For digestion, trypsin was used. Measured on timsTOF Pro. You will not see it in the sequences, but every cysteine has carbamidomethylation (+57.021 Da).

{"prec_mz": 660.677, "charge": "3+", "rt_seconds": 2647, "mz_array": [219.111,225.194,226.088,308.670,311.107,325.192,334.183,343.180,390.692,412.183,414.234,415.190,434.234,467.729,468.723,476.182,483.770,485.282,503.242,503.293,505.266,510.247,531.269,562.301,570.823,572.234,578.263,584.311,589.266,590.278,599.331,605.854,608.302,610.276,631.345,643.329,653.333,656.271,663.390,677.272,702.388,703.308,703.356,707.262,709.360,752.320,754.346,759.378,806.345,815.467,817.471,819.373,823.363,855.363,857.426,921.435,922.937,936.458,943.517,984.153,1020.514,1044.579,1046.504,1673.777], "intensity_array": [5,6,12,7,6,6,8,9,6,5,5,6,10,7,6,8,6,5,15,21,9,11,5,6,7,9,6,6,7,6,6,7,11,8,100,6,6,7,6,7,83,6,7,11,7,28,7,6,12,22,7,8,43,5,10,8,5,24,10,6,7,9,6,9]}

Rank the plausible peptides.
VDNLM[+15.9949]YAITQLAQTNLR, near certain, 99%

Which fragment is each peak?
{"internal-M[+15.9949]Y": 311.107, "y6-NH3²⁺": 343.180, "internal-AITQ": 414.234, "internal-AQTN": 415.190, "y4-H2O": 485.282, "y4": 503.293, "y10-NH3²⁺": 570.823, "b5-NH3": 572.234, "b5": 589.266, "y11-H2O²⁺": 605.854, "y5": 631.345, "y6": 702.388, "b6": 752.320, "b7-NH3": 806.345, "y7": 815.467, "b7": 823.363, "b8": 936.458, "y8": 943.517, "y9": 1044.579}

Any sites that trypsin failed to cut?
No, none.

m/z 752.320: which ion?
Peak m/z 752.320 -> b6: the first 6 residues (VDNLMY), charge 1+.